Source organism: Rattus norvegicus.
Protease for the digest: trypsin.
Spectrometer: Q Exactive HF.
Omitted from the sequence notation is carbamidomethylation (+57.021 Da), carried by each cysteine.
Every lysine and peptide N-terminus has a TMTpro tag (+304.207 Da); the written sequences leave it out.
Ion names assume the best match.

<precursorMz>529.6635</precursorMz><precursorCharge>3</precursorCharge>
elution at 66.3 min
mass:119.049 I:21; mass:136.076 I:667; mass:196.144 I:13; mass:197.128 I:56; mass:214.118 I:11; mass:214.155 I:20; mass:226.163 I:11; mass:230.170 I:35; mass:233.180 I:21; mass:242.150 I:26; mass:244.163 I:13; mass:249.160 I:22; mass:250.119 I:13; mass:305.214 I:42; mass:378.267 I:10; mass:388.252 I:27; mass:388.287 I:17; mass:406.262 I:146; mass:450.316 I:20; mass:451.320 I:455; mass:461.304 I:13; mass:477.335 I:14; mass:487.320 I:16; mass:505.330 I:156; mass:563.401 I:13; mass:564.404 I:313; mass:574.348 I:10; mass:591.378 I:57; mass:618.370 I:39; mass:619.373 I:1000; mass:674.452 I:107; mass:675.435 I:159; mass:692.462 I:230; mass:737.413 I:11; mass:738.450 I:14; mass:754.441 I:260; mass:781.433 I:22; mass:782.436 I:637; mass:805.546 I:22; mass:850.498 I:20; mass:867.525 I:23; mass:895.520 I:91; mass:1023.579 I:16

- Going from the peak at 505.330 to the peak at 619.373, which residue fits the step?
  Gap: 114.043 | Match: asparagine (N) | Residue mass: 114.043

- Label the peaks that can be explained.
  451.32 y1; 226.16 y1^2; 564.40 y2; 692.46 y3; 805.55 y4; 406.26 b1; 505.33 b2; 619.37 b3; 782.44 b4; 895.52 b5; 1023.58 b6; 674.45 y3-H2O; 675.44 y3-NH3; 487.32 b2-H2O; 378.27 a1; 477.34 a2; 591.38 a3; 754.44 a4; 867.53 a5; 214.12 internal-VN; 214.16 internal-IQ-CO; 242.15 internal-IQ; 136.08 Imm-Y; 305.21 cleaved tag

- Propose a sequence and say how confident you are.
  TVNYIQLK
Confidence in the match: 99%
Lower-ranked matches: none in contention